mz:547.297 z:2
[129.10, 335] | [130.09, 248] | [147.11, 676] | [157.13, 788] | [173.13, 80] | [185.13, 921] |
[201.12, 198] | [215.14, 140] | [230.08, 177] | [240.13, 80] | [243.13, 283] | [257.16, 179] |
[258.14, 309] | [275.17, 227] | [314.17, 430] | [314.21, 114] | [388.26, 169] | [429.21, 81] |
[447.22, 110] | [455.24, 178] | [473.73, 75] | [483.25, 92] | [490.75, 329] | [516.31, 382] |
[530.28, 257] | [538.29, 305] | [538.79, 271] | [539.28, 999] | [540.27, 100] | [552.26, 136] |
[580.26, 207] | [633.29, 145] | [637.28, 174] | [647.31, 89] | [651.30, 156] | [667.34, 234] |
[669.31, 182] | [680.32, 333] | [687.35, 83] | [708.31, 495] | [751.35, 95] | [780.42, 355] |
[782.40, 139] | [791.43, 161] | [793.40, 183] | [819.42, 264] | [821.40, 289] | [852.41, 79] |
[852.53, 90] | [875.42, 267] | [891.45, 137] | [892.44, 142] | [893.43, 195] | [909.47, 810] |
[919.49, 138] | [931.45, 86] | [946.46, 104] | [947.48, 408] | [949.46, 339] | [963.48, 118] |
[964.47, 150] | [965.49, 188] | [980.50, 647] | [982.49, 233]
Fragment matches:
* 147.11 = y_1
* 275.17 = y_2
* 388.26 = y_3
* 516.31 = y_5
* 667.34 = y_6
* 780.42 = y_7
* 909.47 = y_8
* 455.24 = y_8²⁺
* 980.50 = y_9
* 490.75 = y_9²⁺
* 185.13 = b_2
* 314.17 = b_3
* 819.42 = b_8
* 947.48 = b_9
* 129.10 = y_1-H2O
* 130.09 = y_1-NH3
* 257.16 = y_2-H2O
* 258.14 = y_2-NH3
* 891.45 = y_8-H2O
* 892.44 = y_8-NH3
* 963.48 = y_9-NH3
* 157.13 = a_2
* 791.43 = a_8
* 919.49 = a_9
* 538.29 = prec-H2O²⁺
* 538.79 = prec-NH3²⁺
* 215.14 = internal EL-CO
* 243.13 = internal EL
Candidate: LAELEGALQK, carrying a sodium ion in place of a proton (+21.982 Da) at an undetermined site (high)

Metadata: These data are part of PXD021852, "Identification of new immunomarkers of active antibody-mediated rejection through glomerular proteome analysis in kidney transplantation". The sample was prepared from Homo sapiens. Sample details: material: laser-microdissected glomeruli from FFPE kidney allograft biopsy. Proteolysis: trypsin. Run on Orbitrap Fusion Lumos.